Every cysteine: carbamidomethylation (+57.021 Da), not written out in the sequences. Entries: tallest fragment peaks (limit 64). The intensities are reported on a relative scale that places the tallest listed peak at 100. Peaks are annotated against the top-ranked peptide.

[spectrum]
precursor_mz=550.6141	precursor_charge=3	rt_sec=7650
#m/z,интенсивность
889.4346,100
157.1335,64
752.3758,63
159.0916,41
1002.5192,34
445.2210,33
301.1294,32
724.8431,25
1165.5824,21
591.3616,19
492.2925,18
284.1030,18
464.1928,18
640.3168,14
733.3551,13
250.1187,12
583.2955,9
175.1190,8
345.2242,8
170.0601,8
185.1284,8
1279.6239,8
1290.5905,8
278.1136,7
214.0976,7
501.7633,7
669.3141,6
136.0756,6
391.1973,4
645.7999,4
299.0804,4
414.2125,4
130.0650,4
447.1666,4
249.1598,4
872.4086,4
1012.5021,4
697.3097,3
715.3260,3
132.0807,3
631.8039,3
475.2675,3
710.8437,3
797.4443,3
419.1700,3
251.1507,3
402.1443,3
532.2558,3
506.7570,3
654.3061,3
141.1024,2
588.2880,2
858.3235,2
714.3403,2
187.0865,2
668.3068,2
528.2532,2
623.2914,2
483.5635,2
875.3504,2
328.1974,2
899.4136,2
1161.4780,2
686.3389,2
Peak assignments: nothing assigned
Call: unidentified

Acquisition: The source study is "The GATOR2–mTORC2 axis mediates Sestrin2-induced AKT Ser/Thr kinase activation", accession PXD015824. The sample material stems from Homo sapiens. Sample details: strain: HepG2; material: cell lysate; extract: anti-Flag pull-down; time: 24 h after adenovirus. The proteins underwent trypsin digestion. MS2 spectra: HCD, acquired on Orbitrap Fusion.